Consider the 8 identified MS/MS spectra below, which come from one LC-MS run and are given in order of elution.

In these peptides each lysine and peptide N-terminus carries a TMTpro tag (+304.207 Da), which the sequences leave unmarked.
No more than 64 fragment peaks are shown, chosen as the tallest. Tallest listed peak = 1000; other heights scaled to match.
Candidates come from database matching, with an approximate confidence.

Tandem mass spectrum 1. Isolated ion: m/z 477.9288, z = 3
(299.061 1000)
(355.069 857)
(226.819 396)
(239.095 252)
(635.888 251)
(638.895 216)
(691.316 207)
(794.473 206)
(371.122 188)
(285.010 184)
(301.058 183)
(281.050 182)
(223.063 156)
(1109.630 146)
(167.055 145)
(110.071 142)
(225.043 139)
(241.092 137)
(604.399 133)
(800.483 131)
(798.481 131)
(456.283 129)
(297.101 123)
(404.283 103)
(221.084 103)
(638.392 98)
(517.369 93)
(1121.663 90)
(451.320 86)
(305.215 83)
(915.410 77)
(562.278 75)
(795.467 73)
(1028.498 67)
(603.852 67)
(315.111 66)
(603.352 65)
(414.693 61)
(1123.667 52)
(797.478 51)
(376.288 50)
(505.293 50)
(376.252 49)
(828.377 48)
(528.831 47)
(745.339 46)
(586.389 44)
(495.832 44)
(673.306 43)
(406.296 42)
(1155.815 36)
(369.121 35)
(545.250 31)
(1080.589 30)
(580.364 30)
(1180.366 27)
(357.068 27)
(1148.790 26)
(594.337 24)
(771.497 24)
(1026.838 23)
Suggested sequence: VISHEQQMR - secure, 99%
Labelled peaks:
y5 691.316
immonium H 110.071
b3 604.399
b1 404.283
b2 517.369
whole tag 305.215
y7 915.410
y4 562.278
y8 1028.498
y6 2+ 414.693
a1 376.288
y6 828.377
b3-H2O 586.389
y5-H2O 673.306
y4-NH3 545.250

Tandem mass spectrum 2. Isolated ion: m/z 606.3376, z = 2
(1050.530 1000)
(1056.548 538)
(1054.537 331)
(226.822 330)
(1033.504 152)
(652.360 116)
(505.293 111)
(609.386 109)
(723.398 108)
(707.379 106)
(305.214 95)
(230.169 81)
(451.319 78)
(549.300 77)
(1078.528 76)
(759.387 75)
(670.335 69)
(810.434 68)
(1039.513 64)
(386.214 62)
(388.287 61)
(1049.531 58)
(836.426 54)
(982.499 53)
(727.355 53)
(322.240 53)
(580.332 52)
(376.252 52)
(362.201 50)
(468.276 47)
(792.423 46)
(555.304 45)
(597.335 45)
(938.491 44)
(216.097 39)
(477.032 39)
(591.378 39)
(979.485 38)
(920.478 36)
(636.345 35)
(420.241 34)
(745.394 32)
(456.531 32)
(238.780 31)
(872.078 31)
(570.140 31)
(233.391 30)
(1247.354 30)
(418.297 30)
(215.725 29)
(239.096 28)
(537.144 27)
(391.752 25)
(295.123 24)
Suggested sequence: AEFASQVR - secure, 99%
Labelled peaks:
b3 652.360
b2 505.293
b4 723.398
y6 707.379
whole tag 305.214
b5 810.434
y7 836.426
b1 376.252
b5-H2O 792.423
precursor-H2O 2+ 597.335
b6 938.491
b6-H2O 920.478

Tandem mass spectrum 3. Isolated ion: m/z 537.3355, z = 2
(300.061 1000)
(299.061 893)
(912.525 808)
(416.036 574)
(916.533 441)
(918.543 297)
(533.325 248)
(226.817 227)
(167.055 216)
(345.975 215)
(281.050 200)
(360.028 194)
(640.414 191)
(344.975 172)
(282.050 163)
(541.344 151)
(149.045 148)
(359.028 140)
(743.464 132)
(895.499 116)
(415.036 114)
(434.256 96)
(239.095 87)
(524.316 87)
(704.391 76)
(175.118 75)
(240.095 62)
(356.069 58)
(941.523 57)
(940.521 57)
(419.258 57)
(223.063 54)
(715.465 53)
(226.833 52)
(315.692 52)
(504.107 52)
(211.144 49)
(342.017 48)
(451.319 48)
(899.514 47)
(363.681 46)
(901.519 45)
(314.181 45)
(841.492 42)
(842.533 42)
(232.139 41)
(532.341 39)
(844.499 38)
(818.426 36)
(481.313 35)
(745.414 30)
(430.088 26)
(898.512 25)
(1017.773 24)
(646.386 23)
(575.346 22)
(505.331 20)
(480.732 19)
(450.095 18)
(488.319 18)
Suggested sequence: EVPIVGR - probable, 90%
Labelled peaks:
b2 533.325
y6 640.414
y5 541.344
b4 743.464
b1 434.256
y5-NH3 524.316
y1 175.118
a4 715.465
y3-NH3 314.181
b5 842.533
y2 232.139
a2 505.331

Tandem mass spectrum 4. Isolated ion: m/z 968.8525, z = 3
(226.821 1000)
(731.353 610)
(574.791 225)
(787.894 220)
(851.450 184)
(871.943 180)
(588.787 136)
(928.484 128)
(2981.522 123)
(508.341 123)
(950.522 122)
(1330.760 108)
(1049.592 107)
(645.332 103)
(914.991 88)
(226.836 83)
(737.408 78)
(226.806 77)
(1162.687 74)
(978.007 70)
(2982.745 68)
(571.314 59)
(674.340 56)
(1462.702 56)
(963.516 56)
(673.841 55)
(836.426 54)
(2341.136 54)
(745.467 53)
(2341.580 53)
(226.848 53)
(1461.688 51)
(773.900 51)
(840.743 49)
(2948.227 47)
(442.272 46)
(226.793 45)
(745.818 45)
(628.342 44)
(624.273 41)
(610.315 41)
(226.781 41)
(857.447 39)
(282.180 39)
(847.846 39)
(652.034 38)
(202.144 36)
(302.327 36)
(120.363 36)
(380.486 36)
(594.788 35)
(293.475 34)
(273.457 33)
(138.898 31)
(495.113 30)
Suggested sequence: HEGPEGAGHLGDLPALVVNNDGK - secure, 99%
Labelled peaks:
b12 2+ 731.353
b13 2+ 787.894
y5 851.450
b15 2+ 871.943
b9 2+ 588.787
b16 2+ 928.484
y2 508.341
y6 950.522
y10 1330.760
y7 1049.592
b10 2+ 645.332
y4 737.408
y8 1162.687
b17 2+ 978.007
b2 571.314
b11 2+ isotope 674.340
b12 isotope 1462.702
b11 2+ 673.841
b14 2+ 836.426
b12 1461.688
b1 442.272
b3 628.342
int(LPA) 282.180

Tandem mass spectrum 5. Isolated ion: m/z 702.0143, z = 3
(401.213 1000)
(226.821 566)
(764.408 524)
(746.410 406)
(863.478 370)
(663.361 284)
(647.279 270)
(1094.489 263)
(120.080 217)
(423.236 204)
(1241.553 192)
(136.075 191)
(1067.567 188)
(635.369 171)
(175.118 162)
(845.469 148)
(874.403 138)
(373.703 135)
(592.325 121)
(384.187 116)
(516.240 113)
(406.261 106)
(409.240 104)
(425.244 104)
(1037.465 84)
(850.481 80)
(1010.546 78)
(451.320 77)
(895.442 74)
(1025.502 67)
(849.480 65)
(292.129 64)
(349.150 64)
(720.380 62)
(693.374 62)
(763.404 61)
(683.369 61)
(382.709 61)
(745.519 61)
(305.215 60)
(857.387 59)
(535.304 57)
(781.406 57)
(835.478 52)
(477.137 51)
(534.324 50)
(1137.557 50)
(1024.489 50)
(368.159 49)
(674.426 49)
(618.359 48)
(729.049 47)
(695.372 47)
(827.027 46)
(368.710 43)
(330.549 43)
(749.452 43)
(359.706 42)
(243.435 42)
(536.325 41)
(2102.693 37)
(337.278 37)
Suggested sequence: TEGATVFGYQVMDPER - secure, 99%
Labelled peaks:
y3 401.213
b5 764.408
b6 863.478
b4 663.361
y5 647.279
y9 1094.489
immonium F 120.080
y10 1241.553
immonium Y 136.075
b8 1067.567
a4 635.369
y1 175.118
b6-H2O 845.469
y7 874.403
b3 592.325
y3-NH3 384.187
y4 516.240
b1 406.261
y8 1037.465
b7 1010.546
int(YQ) 292.129
int(GYQ) 349.150
whole tag 305.215
y7-NH3 857.387
b2 535.304
a6 835.478
int(FGY) 368.159

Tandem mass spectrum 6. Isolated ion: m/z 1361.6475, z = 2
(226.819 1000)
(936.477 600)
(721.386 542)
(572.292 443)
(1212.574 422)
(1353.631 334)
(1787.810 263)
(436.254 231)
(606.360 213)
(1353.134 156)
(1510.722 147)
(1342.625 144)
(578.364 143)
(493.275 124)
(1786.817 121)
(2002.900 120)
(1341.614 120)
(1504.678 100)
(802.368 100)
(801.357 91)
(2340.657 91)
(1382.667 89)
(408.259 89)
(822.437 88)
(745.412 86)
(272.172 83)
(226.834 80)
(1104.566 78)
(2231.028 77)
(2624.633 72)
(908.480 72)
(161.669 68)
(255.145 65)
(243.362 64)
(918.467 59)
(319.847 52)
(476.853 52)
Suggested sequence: MGIDTNPANYEPNSINDNWPR - secure, 99%
Labelled peaks:
b6 936.477
b4 721.386
y4 572.292
y10 1212.574
precursor-NH3 2+ isotope 1353.631
b1 436.254
b3 606.360
precursor-NH3 2+ 1353.134
b11 1510.722
y11 isotope 1342.625
a3 578.364
b2 493.275
y15 1786.817
y11 1341.614
y12 1504.678
y6 801.357
a1 408.259
b5 822.437
y2 272.172
b8 1104.566
a6 908.480
y2-NH3 255.145
b6-H2O 918.467

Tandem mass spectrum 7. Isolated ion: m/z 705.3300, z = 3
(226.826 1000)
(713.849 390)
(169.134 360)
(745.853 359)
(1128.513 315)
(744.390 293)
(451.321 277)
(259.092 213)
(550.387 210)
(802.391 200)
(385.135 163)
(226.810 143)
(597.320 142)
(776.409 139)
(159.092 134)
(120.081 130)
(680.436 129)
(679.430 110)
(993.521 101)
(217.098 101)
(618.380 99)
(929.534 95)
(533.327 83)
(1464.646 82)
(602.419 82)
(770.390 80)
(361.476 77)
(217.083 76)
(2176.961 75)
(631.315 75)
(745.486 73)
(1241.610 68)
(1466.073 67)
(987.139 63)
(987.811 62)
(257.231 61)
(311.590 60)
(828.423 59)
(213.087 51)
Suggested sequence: ALEM[Oxidation]IDMHGGDLFSEE - probable, 90%
Labelled peaks:
b11 2+ 745.853
y2-H2O 259.092
b12 2+ 802.391
immonium F 120.081
b6 993.521
b3 618.380
b8 2+ 631.315

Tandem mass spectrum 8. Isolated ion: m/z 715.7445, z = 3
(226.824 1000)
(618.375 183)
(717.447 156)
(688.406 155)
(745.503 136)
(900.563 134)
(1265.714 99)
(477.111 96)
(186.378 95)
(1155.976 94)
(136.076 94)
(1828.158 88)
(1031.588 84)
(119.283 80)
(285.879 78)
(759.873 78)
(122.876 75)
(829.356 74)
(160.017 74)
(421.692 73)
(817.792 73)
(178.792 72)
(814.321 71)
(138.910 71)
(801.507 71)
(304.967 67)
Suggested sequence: DVVVYPHMVIPLFVGR - probable, 90%
Labelled peaks:
b3 618.375
b4 717.447
y6 688.406
y8 900.563
y11 1265.714
immonium Y 136.076
y9 1031.588
y7 801.507

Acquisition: Proteins were digested with trypsin. These spectra were measured on Orbitrap Fusion Lumos.